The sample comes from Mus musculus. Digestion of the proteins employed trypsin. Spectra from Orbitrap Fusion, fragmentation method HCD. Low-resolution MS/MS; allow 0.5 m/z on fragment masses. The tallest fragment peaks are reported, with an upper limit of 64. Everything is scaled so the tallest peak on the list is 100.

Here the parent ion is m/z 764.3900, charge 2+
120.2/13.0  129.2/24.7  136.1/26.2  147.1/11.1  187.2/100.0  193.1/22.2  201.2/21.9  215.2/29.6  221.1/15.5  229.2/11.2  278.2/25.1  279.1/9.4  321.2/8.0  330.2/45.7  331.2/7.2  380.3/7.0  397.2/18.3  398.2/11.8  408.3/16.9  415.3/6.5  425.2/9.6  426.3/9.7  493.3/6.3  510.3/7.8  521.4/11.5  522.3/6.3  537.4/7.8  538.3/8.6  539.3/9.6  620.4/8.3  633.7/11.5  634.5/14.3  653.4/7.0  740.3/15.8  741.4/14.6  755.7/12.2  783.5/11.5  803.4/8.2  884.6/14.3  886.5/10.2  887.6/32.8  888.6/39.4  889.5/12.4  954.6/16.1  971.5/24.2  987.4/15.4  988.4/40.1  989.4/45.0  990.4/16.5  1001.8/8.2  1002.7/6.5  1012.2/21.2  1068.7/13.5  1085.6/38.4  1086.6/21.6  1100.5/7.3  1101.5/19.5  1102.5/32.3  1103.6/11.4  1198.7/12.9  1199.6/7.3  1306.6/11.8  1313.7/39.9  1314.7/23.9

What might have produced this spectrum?
TIDINSTYVISACK (99%)

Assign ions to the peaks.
{"a2": 187.2, "b3": 330.2, "y12": 1313.7, "y10": 1085.6, "b10-H2O": 1102.5, "b2": 215.2, "imm(Y)": 136.1, "y1-H2O": 129.2, "y9": 971.5, "y12 isotope": 1314.7, "y10 isotope": 1086.6, "y4": 408.3, "y8": 884.6, "y11": 1198.7, "prec-H2O++": 755.7, "y7": 783.5, "y5": 521.4, "b10-H2O isotope": 1103.6, "y1": 147.1, "b4-H2O": 425.2, "b5-H2O": 539.3, "y6": 620.4, "y3": 321.2, "y11 isotope": 1199.6, "a4": 415.3}

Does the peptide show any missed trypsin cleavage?
Count: 0.